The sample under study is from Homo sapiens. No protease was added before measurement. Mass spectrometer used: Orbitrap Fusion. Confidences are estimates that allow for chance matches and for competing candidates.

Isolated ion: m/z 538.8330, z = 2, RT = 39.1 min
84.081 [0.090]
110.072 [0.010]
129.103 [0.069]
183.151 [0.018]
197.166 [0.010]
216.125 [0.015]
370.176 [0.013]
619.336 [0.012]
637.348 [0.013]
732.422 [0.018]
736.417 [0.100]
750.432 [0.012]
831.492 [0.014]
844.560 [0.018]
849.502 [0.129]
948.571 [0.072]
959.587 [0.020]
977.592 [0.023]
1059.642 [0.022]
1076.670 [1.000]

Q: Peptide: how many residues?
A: It contains 9 residues.

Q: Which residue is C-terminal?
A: Valine, V.

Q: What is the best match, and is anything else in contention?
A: KVLPRIHDV
How sure: high

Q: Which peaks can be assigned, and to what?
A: 84.081: imm(K-NH3), 110.072: imm(H), 370.176: y3, 619.336: internal PRIHD, 736.417: y6, 831.492: y7-H2O, 844.560: b7, 849.502: y7, 948.571: y8, 959.587: b8, 1076.670: parent